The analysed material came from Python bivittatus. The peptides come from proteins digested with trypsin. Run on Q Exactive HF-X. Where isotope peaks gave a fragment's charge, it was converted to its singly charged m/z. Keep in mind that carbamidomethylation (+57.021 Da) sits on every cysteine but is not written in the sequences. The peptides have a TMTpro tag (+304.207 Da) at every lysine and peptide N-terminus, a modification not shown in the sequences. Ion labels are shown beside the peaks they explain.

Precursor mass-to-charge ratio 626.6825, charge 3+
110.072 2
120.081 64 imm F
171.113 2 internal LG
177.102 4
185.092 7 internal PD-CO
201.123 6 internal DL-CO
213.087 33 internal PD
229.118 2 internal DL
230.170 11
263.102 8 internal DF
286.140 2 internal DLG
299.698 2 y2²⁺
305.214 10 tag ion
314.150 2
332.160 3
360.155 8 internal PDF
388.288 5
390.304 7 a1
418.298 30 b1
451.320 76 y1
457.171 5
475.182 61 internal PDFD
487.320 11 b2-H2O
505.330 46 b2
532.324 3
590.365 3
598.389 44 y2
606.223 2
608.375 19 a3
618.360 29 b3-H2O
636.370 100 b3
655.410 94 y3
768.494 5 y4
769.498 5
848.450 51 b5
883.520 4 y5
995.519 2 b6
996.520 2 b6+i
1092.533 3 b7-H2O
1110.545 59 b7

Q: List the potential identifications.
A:
1. ISMPDFDLGFK (0.99)

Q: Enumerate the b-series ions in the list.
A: b1, b2, b3, b5, b6 and b7.

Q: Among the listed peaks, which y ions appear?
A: y1, y2, y3, y4 and y5.

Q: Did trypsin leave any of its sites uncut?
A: None.

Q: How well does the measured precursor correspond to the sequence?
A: Computed m/z 626.6824, giving +0.1 ppm error.